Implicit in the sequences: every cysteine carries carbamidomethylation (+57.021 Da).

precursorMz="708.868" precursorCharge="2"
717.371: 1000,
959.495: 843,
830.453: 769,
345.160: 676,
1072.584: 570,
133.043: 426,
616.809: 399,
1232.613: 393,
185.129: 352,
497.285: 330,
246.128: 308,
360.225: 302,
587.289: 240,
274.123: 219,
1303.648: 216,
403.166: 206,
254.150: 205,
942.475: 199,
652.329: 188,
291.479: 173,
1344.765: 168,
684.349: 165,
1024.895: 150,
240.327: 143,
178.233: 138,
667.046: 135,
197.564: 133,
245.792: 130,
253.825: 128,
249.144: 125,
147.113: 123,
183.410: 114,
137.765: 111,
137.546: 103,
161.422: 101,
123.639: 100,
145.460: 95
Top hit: IACLELGYHNVK
P(correct): 0.99
Modified residues: only the fixed ones
Calculated monoisotopic mass: 1415.7231 Da
Explained intensity: 76%
Backbone bonds with an ion: 9 of 11
Protein: LCCL domain-containing protein (PBANKA_1035200, A0A509ANB6)
Residues: 574-585
Taxon: Plasmodium berghei
Observed mass: 1415.721 Da
Residues the ladder does not order: G7-Y8, N10-V11
Matched peaks:
717.37 y6
959.50 y8
830.45 y7
345.16 b3
1072.58 y9
133.04 Imm-C(cam)
616.81 y10++
1232.61 y10
185.13 b2
497.29 y4
246.13 int. CL-CO
360.23 y3
587.29 b5
274.12 int. CL
1303.65 y11
403.17 int. CLE
942.48 y8-NH3
652.33 y11++
147.11 y1

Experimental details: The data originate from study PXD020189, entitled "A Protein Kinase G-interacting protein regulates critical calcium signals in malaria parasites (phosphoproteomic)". Origin (species): Plasmodium berghei ANKA. Recorded for this sample: strain: ANKA. Proteins were proteolysed with trypsin. Measured on Orbitrap Fusion Lumos.